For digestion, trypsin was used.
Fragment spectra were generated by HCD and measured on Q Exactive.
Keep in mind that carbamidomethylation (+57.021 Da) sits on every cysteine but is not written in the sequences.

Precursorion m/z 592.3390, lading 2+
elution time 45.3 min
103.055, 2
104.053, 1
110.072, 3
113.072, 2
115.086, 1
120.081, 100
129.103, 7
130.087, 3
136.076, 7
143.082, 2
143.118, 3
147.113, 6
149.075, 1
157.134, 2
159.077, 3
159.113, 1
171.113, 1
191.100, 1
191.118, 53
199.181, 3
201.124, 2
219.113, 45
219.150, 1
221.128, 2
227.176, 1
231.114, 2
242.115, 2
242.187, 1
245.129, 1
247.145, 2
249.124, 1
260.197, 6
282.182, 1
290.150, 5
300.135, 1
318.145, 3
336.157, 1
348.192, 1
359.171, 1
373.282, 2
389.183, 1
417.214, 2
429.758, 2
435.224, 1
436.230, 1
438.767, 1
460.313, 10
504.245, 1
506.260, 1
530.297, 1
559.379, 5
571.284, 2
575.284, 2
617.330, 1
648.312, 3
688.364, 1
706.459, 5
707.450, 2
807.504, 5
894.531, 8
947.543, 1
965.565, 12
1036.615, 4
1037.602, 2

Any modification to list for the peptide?
No, none to report.

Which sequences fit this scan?
FAASTFVSILK
Confidence in the match: 99%

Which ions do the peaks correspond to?
147.113 y1 +K; 260.197 y2 +L; 373.282 y3 +I; 460.313 y4 +S; 559.379 y5 +V; 807.504 y7 +TF; 894.531 y8 +S; 965.565 y9 +A; 1036.615 y10 +A; 219.113 b2 +FA; 290.150 b3 +A; 129.103 y1-H2O; 130.087 y1-NH3; 242.187 y2-H2O; 438.767 y8-H2O(2+); 359.171 b4-H2O; 191.118 a2; 115.086 internal AA-CO; 143.082 internal AA; 159.077 internal AS; 199.181 internal IL-CO; 201.124 internal SI; 219.150 internal FV-CO; 221.128 internal TF-CO; 227.176 internal IL; 231.114 internal TF-H2O; 247.145 internal FV; 249.124 internal TF; 318.145 internal STF-H2O; 336.157 internal STF; 348.192 internal TFV; 435.224 internal STFV; 120.081 imm(F)

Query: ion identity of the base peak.
m/z 120.081, ion imm(F), the immonium ion of phenylalanine.

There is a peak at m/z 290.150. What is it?
The signal at m/z 290.150 is annotated b3: the first 3 residues (FAA), charge 1+.

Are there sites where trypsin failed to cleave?
No missed cleavages.

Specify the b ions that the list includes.
b2 and b3.